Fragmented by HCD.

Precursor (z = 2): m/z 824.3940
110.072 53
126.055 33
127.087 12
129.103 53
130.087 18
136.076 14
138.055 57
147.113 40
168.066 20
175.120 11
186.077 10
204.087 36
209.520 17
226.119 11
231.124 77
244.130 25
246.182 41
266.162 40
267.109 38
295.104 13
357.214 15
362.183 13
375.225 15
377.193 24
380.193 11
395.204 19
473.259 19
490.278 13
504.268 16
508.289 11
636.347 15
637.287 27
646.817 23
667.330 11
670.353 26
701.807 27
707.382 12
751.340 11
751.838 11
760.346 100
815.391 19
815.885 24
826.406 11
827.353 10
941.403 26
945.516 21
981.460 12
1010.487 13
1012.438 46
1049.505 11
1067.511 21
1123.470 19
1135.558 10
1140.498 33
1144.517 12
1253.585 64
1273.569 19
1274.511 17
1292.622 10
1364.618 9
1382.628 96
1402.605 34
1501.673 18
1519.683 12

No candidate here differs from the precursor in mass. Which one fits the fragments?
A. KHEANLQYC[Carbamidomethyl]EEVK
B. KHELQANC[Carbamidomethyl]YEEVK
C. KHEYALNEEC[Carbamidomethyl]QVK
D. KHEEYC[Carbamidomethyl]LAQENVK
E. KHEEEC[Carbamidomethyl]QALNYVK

Option B.

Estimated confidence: 99%
Peak labels:
* 147.113 = y1
* 246.182 = y2
* 375.225 = y3
* 504.268 = y4
* 667.330 = y5
* 827.353 = y6
* 941.403 = y7
* 1012.438 = y8
* 1140.498 = y9
* 1253.585 = y10
* 1382.628 = y11
* 1519.683 = y12
* 760.346 = y12^2+
* 266.162 = b2
* 395.204 = b3
* 508.289 = b4
* 636.347 = b5
* 707.382 = b6
* 981.460 = b8
* 1144.517 = b9
* 1273.569 = b10
* 637.287 = b10^2+
* 1402.605 = b11
* 701.807 = b11^2+
* 1501.673 = b12
* 751.340 = b12^2+
* 129.103 = y1-H2O
* 130.087 = y1-NH3
* 357.214 = y3-H2O
* 1123.470 = y9-NH3
* 1364.618 = y11-H2O
* 751.838 = y12-NH3^2+
* 377.193 = b3-H2O
* 490.278 = b4-H2O
* 815.391 = parent-H2O^2+
* 815.885 = parent-NH3^2+
* 267.109 = int HE
* 362.183 = int HEL-H2O
* 380.193 = int HEL
* 110.072 = immonium H
* 136.076 = immonium Y